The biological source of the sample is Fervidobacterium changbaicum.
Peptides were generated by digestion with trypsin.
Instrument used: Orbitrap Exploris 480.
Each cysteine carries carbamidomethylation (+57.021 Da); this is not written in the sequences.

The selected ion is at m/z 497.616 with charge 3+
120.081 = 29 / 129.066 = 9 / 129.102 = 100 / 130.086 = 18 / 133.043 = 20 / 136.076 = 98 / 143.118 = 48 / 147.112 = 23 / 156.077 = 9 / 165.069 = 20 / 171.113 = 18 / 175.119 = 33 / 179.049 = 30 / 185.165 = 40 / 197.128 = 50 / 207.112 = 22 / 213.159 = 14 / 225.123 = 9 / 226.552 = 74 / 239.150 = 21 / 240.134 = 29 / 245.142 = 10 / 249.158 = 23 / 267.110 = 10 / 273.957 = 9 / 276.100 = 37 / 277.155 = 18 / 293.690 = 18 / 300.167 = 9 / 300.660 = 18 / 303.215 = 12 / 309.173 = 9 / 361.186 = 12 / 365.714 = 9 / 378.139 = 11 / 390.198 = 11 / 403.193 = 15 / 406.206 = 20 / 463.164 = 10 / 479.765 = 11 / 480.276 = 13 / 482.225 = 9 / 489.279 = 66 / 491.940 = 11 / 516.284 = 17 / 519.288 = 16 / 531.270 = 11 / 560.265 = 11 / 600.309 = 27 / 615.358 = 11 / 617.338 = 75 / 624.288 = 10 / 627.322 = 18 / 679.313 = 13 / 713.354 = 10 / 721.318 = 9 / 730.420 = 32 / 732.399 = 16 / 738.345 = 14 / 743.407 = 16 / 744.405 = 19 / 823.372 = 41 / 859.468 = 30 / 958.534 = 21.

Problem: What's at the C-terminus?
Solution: K = lysine.

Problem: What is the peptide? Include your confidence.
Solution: QKYIVEIQGERK (confident)

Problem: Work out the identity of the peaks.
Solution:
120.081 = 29 b2-H2O^2 / 129.066 = 9 ? / 129.102 = 100 y1-H2O / 130.086 = 18 y1-NH3 / 133.043 = 20 ? / 136.076 = 98 Y immonium / 143.118 = 48 ? / 147.112 = 23 y1 / 156.077 = 9 ? / 165.069 = 20 ? / 171.113 = 18 ? / 175.119 = 33 ? / 179.049 = 30 ? / 185.165 = 40 internal IV-CO / 197.128 = 50 ? / 207.112 = 22 ? / 213.159 = 14 internal IV / 225.123 = 9 ? / 226.552 = 74 ? / 239.150 = 21 b2-H2O / 240.134 = 29 b2-NH3 / 245.142 = 10 y4^2 / 249.158 = 23 internal YI-CO / 267.110 = 10 ? / 273.957 = 9 ? / 276.100 = 37 ? / 277.155 = 18 internal YI / 293.690 = 18 ? / 300.167 = 9 y5-H2O^2 / 300.660 = 18 y5-NH3^2 / 303.215 = 12 y2 / 309.173 = 9 y5^2 / 361.186 = 12 ? / 365.714 = 9 y6^2 / 378.139 = 11 ? / 390.198 = 11 ? / 403.193 = 15 b3-NH3 / 406.206 = 20 ? / 463.164 = 10 ? / 479.765 = 11 y8^2 / 480.276 = 13 ? / 482.225 = 9 ? / 489.279 = 66 y4 / 491.940 = 11 precursor-NH3^3 / 516.284 = 17 b4-NH3 / 519.288 = 16 ? / 531.270 = 11 ? / 560.265 = 11 ? / 600.309 = 27 y5-NH3 / 615.358 = 11 b5-NH3 / 617.338 = 75 y5 / 624.288 = 10 ? / 627.322 = 18 ? / 679.313 = 13 ? / 713.354 = 10 ? / 721.318 = 9 ? / 730.420 = 32 y6 / 732.399 = 16 ? / 738.345 = 14 ? / 743.407 = 16 b6-H2O / 744.405 = 19 ? / 823.372 = 41 ? / 859.468 = 30 y7 / 958.534 = 21 y8.

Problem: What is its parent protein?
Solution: Uncharacterized protein (CBS1_04960, A0ABX5QRW9), residues 131 to 142.

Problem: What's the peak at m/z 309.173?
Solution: At m/z 309.173: y5^2, corresponding to the last 5 residues (QGERK), charge 2+.

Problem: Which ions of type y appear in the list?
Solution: y1, y2, y4, y5, y6, y7 and y8.

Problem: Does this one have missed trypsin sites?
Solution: 2 left uncut: after K2 and R11.